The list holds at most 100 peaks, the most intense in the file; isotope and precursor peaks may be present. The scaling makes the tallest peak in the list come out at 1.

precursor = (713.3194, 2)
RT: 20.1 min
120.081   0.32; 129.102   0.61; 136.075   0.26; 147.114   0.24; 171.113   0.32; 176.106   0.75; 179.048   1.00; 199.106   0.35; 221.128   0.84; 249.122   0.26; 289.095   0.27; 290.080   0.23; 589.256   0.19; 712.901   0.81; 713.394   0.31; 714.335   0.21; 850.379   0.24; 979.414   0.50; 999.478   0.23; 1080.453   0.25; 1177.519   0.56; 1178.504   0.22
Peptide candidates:
1. FTPTETNKAEQC(cam) 0.90
PTMs: carbamidomethylation on C12 | Molecular formula: C59H92N16O23S | Monoisotopic mass: 1424.6242 Da | Mass error: +0.0 ppm | Share of listed intensity explained: 59% | Bonds covered: 5 of 11 | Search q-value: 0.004 | Protein match: Complement component C9 (C9, P02748) | Location: 243-254 | Precursor neutral mass: 1424.624 Da | Peptide ends: one end was not made by the enzyme | Order not shown by the fragments: F1-T2, T6-Q11
Assigned peaks:
m/z 179.048: y1
m/z 850.379: y7
m/z 979.414: y8
m/z 1080.453: y9
m/z 1177.519: y10
m/z 589.256: y10(2+)
m/z 249.122: b2
m/z 289.095: y2-18
m/z 290.080: y2-17
m/z 221.128: a2
m/z 171.113: internal TP-28
m/z 199.106: internal TP
m/z 120.081: imm(F)

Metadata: Organism: Homo sapiens. The sample: material: depleted plasma; time: baseline; treatment: none (pre-treatment); clinical group: axial spondyloarthritis, non-responder. The digestion used trypsin. Mass spectrometer: Q Exactive HF.